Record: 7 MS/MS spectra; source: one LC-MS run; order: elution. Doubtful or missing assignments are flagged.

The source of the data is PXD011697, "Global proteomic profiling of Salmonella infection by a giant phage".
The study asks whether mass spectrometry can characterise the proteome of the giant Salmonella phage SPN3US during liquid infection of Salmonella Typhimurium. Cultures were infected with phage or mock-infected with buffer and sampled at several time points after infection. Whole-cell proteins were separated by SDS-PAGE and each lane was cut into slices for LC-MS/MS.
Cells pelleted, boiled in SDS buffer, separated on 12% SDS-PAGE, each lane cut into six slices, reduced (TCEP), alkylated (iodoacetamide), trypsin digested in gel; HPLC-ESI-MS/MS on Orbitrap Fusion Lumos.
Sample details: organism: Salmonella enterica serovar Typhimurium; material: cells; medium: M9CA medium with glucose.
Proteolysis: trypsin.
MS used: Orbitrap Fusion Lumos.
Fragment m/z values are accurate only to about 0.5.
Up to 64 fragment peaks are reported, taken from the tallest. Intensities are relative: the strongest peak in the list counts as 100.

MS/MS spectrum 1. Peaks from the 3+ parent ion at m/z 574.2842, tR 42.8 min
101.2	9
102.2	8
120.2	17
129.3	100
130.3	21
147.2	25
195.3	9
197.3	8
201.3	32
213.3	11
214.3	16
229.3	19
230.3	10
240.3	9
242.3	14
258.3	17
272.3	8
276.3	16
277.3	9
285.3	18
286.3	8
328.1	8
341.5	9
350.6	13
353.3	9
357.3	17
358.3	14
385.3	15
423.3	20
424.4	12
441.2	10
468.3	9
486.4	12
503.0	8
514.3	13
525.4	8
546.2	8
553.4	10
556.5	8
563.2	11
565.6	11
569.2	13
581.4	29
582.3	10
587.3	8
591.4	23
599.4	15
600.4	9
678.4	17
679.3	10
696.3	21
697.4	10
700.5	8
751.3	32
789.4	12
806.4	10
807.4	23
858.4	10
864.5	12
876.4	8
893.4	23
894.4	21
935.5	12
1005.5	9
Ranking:
* LKDLETQS[-18.0106]QDGTFEK (prob. 35%)
* LKDLETQSQD[-18.0106]GTFEK (prob. 30%)
* LKDLETQSQDGT[-18.0106]FEK (prob. 20%)
* other (prob. 15%)
The fragments leave the site open.
Annotated peaks (first sequence):
101.2	9	none
102.2	8	none
120.2	17	F immonium
129.3	100	y1-H2O
130.3	21	none
147.2	25	y1
195.3	9	none
197.3	8	none
201.3	32	none
213.3	11	none
214.3	16	a2
229.3	19	none
230.3	10	none
240.3	9	none
242.3	14	b2
258.3	17	y2-H2O
272.3	8	none
276.3	16	y2
277.3	9	none
285.3	18	none
286.3	8	none
328.1	8	none
341.5	9	none
350.6	13	none
353.3	9	none
357.3	17	b3
358.3	14	none
385.3	15	none
423.3	20	y3
424.4	12	none
441.2	10	none
468.3	9	none
486.4	12	none
503.0	8	y9-NH3++
514.3	13	none
525.4	8	none
546.2	8	none
553.4	10	none
556.5	8	none
563.2	11	none
565.6	11	none
569.2	13	none
581.4	29	y5
582.3	10	y5 iso1
587.3	8	none
591.4	23	none
599.4	15	b5 or b11++
600.4	9	none
678.4	17	y6-H2O
679.3	10	none
696.3	21	y6
697.4	10	y6 iso1
700.5	8	b6
751.3	32	none
789.4	12	none
806.4	10	none
807.4	23	y7-NH3
858.4	10	none
864.5	12	none
876.4	8	y8-NH3
893.4	23	y8
894.4	21	none
935.5	12	none
1005.5	9	none

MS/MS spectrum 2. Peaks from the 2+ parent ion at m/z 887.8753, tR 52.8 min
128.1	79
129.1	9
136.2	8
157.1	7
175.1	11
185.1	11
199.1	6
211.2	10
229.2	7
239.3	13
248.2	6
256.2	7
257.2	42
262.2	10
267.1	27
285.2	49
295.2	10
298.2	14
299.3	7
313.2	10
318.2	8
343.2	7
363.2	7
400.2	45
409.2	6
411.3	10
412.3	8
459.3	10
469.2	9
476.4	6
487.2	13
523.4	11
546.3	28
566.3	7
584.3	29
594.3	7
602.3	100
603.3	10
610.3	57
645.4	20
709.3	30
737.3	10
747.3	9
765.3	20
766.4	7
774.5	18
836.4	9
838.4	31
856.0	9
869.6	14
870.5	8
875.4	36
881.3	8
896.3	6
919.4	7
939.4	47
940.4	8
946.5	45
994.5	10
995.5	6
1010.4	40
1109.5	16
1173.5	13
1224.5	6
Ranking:
* [+42.0106]-IEDSDYATEVSNM[+15.9949]SR (prob. 90%)
Modifications: acetylation on the N-terminus and oxidation on M13 | Formula: C71H111N19O32S | Theoretical neutral mass: 1773.7363 Da | Mass error: -0.2 ppm | Bonds covered: 13 of 14 | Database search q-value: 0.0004 | Residues whose order the peaks leave open: I1-E2
Annotated peaks:
128.1	79	a1
129.1	9	none
136.2	8	Y immonium
157.1	7	y1-H2O
175.1	11	y1
185.1	11	none
199.1	6	none
211.2	10	none
229.2	7	none
239.3	13	none
248.2	6	none
256.2	7	none
257.2	42	a2
262.2	10	y2
267.1	27	b2-H2O
285.2	49	b2
295.2	10	none
298.2	14	none
299.3	7	none
313.2	10	none
318.2	8	none
343.2	7	none
363.2	7	none
400.2	45	b3
409.2	6	y3
411.3	10	none
412.3	8	none
459.3	10	a4
469.2	9	b4-H2O
476.4	6	none
487.2	13	b4
523.4	11	y4
546.3	28	none
566.3	7	none
584.3	29	b5-H2O
594.3	7	none
602.3	100	b5
603.3	10	b5 iso1
610.3	57	y5
645.4	20	none
709.3	30	y6
737.3	10	a6
747.3	9	b6-H2O
765.3	20	b6
766.4	7	b6 iso1
774.5	18	none
836.4	9	b7
838.4	31	y7
856.0	9	none
869.6	14	none
870.5	8	none
875.4	36	none
881.3	8	none
896.3	6	none
919.4	7	b8-H2O
939.4	47	y8
940.4	8	y8 iso1
946.5	45	none
994.5	10	none
995.5	6	none
1010.4	40	y9
1109.5	16	none
1173.5	13	y10
1224.5	6	a11

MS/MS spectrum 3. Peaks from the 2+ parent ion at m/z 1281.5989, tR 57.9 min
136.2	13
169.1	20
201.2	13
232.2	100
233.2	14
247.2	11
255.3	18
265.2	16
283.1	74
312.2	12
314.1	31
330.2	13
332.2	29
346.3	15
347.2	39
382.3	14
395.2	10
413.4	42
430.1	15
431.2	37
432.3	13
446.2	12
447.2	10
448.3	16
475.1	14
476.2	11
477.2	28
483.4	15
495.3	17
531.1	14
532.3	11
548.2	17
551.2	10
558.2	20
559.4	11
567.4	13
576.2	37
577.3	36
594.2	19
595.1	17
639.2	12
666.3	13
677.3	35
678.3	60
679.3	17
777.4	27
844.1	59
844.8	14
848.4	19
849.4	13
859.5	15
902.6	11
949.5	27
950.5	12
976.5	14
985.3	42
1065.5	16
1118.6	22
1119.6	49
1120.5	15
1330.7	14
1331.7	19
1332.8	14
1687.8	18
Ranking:
* VTETYPANPNGSPDGITAVTTEN[+0.9840]GR (prob. 98%)
Modifications: deamidation on N23 | Formula: C107H168N30O43 | Theoretical neutral mass: 2561.1882 Da | Mass error: -1.9 ppm | Bonds covered: 15 of 24 | Residues whose order the peaks leave open: V1-T2, P6-N8, P9-S12, P13-D14, G15-I16, G24-R25
Annotated peaks:
136.2	13	Y immonium
169.1	20	none
201.2	13	b2
232.2	100	y2
233.2	14	none
247.2	11	none
255.3	18	none
265.2	16	none
283.1	74	none
312.2	12	b3-H2O
314.1	31	none
330.2	13	b3
332.2	29	none
346.3	15	none
347.2	39	y3
382.3	14	none
395.2	10	none
413.4	42	b4-H2O
430.1	15	none
431.2	37	b4
432.3	13	b4 iso1
446.2	12	none
447.2	10	none
448.3	16	none
475.1	14	none
476.2	11	y4
477.2	28	none
483.4	15	none
495.3	17	none
531.1	14	none
532.3	11	none
548.2	17	none
551.2	10	none
558.2	20	none
559.4	11	none
567.4	13	none
576.2	37	b5-H2O
577.3	36	y5
594.2	19	b5
595.1	17	none
639.2	12	none
666.3	13	y13++
677.3	35	none
678.3	60	y6
679.3	17	y6 iso1
777.4	27	y7
844.1	59	y17++
844.8	14	none
848.4	19	y8
849.4	13	y8 iso1
859.5	15	b8-NH3
902.6	11	none
949.5	27	y9
950.5	12	y9 iso1
976.5	14	none
985.3	42	y20++
1065.5	16	none
1118.6	22	none
1119.6	49	y11
1120.5	15	y11 iso1
1330.7	14	none
1331.7	19	y13
1332.8	14	y13 iso1
1687.8	18	none

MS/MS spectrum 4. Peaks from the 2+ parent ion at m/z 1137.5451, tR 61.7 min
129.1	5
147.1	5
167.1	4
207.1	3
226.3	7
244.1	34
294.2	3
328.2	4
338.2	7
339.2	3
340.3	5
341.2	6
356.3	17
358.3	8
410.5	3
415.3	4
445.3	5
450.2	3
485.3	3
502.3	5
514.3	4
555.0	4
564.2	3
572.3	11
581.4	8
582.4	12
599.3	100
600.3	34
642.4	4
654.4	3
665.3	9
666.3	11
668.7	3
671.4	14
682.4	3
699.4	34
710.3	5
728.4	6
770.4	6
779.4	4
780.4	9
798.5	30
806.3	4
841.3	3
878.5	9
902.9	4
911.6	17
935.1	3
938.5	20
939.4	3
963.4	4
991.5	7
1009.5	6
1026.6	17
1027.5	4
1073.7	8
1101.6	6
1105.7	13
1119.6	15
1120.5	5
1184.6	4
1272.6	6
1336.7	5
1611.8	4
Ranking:
* GQYGH[+57.0215]VVIDM[+15.9949]YPLEPGSNPK (prob. 40%)
* [+57.0215]-GQYGHVVIDM[+15.9949]YPLEPGSNPK (prob. 30%)
* other (prob. 30%)
The fragments leave the site open.
Annotated peaks (first sequence):
129.1	5	y1-H2O
147.1	5	y1
167.1	4	none
207.1	3	none
226.3	7	y2-H2O
244.1	34	y2
294.2	3	none
328.2	4	none
338.2	7	none
339.2	3	none
340.3	5	y3-H2O
341.2	6	y3-NH3
356.3	17	none
358.3	8	y3
410.5	3	none
415.3	4	none
445.3	5	y4
450.2	3	none
485.3	3	y5-NH3
502.3	5	y5
514.3	4	none
555.0	4	none
564.2	3	none
572.3	11	a5
581.4	8	y6-H2O
582.4	12	y6-NH3 or b5-H2O
599.3	100	y6
600.3	34	none
642.4	4	none
654.4	3	none
665.3	9	none
666.3	11	none
668.7	3	none
671.4	14	a6
682.4	3	b6-NH3
699.4	34	b6
710.3	5	y7-H2O
728.4	6	y7
770.4	6	a7
779.4	4	none
780.4	9	b7-H2O
798.5	30	b7
806.3	4	none
841.3	3	none
878.5	9	none
902.9	4	none
911.6	17	b8
935.1	3	y16++
938.5	20	y9
939.4	3	y9 iso1
963.4	4	none
991.5	7	none
1009.5	6	b9-NH3
1026.6	17	b9
1027.5	4	b9 iso1
1073.7	8	none
1101.6	6	y10
1105.7	13	none
1119.6	15	none
1120.5	5	none
1184.6	4	none
1272.6	6	none
1336.7	5	b11
1611.8	4	none

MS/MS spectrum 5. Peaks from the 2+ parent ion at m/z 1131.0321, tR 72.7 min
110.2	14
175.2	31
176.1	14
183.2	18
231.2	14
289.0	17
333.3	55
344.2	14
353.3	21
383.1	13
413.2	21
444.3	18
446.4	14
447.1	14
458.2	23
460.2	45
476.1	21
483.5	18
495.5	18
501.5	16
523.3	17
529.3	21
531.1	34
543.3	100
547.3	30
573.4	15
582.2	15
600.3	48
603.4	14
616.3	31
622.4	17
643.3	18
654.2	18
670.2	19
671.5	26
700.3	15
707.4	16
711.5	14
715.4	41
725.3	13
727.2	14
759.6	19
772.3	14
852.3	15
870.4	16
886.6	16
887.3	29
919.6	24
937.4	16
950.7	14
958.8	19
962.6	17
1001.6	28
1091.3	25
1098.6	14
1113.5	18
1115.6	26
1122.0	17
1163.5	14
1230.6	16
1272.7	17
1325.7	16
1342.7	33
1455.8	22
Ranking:
* [+42.0106]-FDGNAC[+57.0215]VLLNNNSEQPIGTR (prob. 40%)
* [+42.0106]-FDGNAC[+57.0215]VILNNNSEQPIGTR (prob. 40%)
* other (prob. 20%)
I/L variants: identical fragment masses.
Annotated peaks (first sequence):
110.2	14	none
175.2	31	y1
176.1	14	none
183.2	18	none
231.2	14	none
289.0	17	none
333.3	55	y3
344.2	14	b3-H2O
353.3	21	none
383.1	13	none
413.2	21	none
444.3	18	none
446.4	14	y4
447.1	14	none
458.2	23	b4-H2O
460.2	45	none
476.1	21	b4
483.5	18	none
495.5	18	none
501.5	16	none
523.3	17	none
529.3	21	b5-H2O
531.1	34	none
543.3	100	y5
547.3	30	b5
573.4	15	none
582.2	15	none
600.3	48	none
603.4	14	none
616.3	31	none
622.4	17	none
643.3	18	none
654.2	18	none
670.2	19	none
671.5	26	y6
700.3	15	none
707.4	16	b6
711.5	14	none
715.4	41	none
725.3	13	none
727.2	14	none
759.6	19	none
772.3	14	none
852.3	15	none
870.4	16	none
886.6	16	none
887.3	29	none
919.6	24	b8
937.4	16	none
950.7	14	y17++
958.8	19	none
962.6	17	none
1001.6	28	y9
1091.3	25	none
1098.6	14	y10-NH3
1113.5	18	none
1115.6	26	y10
1122.0	17	prec-H2O++
1163.5	14	none
1230.6	16	none
1272.7	17	none
1325.7	16	y12-NH3
1342.7	33	y12
1455.8	22	y13

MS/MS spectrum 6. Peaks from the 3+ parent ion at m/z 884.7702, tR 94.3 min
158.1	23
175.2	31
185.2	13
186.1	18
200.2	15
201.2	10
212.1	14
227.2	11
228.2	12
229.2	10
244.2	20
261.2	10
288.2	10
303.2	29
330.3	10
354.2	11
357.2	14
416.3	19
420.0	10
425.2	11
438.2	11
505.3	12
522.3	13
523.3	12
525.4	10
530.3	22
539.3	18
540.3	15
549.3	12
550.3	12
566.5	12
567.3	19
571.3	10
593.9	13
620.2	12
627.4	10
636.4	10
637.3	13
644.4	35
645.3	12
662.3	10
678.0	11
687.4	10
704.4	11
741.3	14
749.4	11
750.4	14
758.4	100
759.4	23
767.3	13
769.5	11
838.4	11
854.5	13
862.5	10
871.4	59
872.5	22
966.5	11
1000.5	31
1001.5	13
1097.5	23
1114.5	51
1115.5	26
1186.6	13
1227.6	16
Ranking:
* NAND[-18.0106]GISIAQTTEGALNEINNNLQR (prob. 85%)
* other (prob. 15%)
Modifications: dehydration on D4 | Formula: C108H178N36O42 | Theoretical neutral mass: 2651.2899 Da | Mass error: -0.4 ppm | Bonds covered: 16 of 24 | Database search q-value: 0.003 | Residues whose order the peaks leave open: N1-A2, N3-I6, S7-I8, T11-G14
Annotated peaks:
158.1	23	a2 or y1-NH3
175.2	31	y1
185.2	13	none
186.1	18	b2
200.2	15	none
201.2	10	none
212.1	14	none
227.2	11	none
228.2	12	none
229.2	10	none
244.2	20	none
261.2	10	none
288.2	10	none
303.2	29	y2
330.3	10	none
354.2	11	none
357.2	14	none
416.3	19	y3
420.0	10	none
425.2	11	none
438.2	11	none
505.3	12	none
522.3	13	none
523.3	12	none
525.4	10	none
530.3	22	y4
539.3	18	a6
540.3	15	none
549.3	12	none
550.3	12	none
566.5	12	none
567.3	19	b6
571.3	10	none
593.9	13	none
620.2	12	none
627.4	10	y5-NH3
636.4	10	none
637.3	13	b7-NH3
644.4	35	y5
645.3	12	y5 iso1
662.3	10	none
678.0	11	b14++
687.4	10	none
704.4	11	b15-H2O++
741.3	14	y6-NH3
749.4	11	none
750.4	14	b8-NH3
758.4	100	y6
759.4	23	y6 iso1
767.3	13	b8
769.5	11	none
838.4	11	b9
854.5	13	y7-NH3
862.5	10	none
871.4	59	y7
872.5	22	y7 iso1
966.5	11	b10
1000.5	31	y8
1001.5	13	y8 iso1
1097.5	23	y9-NH3
1114.5	51	y9
1115.5	26	y9 iso1
1186.6	13	none
1227.6	16	y10

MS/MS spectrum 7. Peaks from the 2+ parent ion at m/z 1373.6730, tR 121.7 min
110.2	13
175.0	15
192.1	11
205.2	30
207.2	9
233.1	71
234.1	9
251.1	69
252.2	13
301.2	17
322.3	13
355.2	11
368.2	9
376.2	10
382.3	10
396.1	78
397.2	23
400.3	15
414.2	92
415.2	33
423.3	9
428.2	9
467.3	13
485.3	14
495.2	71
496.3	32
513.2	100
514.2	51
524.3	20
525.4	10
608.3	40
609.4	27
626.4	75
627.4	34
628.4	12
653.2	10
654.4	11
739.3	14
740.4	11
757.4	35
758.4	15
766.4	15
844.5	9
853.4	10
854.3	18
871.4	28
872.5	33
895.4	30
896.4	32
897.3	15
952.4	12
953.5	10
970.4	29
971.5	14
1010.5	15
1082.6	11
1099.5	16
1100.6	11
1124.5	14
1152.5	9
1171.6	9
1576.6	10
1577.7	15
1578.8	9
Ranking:
* [+42.0106]-AHYVLMNVEAPQEVIDELETTFR (prob. 90%)
Modifications: acetylation on the N-terminus | Formula: C122H188N30O40S | Theoretical neutral mass: 2745.3320 Da | Mass error: -0.2 ppm | Bonds covered: 16 of 22 | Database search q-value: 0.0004 | Residues whose order the peaks leave open: A1-H2, A10-I15
Annotated peaks:
110.2	13	H immonium
175.0	15	y1
192.1	11	none
205.2	30	none
207.2	9	none
233.1	71	b2-H2O
234.1	9	none
251.1	69	b2
252.2	13	none
301.2	17	none
322.3	13	y2
355.2	11	none
368.2	9	none
376.2	10	none
382.3	10	none
396.1	78	b3-H2O
397.2	23	b3-H2O iso1
400.3	15	none
414.2	92	b3
415.2	33	b3 iso1
423.3	9	y3
428.2	9	none
467.3	13	none
485.3	14	a4
495.2	71	b4-H2O
496.3	32	b4-H2O iso1
513.2	100	b4
514.2	51	none
524.3	20	y4
525.4	10	none
608.3	40	b5-H2O
609.4	27	none
626.4	75	b5
627.4	34	b5 iso1
628.4	12	none
653.2	10	y5
654.4	11	none
739.3	14	b6-H2O
740.4	11	none
757.4	35	b6
758.4	15	b6 iso1
766.4	15	y6
844.5	9	none
853.4	10	b7-H2O
854.3	18	b7-NH3
871.4	28	b7
872.5	33	none
895.4	30	y7
896.4	32	none
897.3	15	none
952.4	12	b8-H2O
953.5	10	none
970.4	29	b8
971.5	14	b8 iso1
1010.5	15	y8
1082.6	11	b9-NH3
1099.5	16	b9
1100.6	11	b9 iso1
1124.5	14	none
1152.5	9	b10-H2O
1171.6	9	none
1576.6	10	none
1577.7	15	none
1578.8	9	none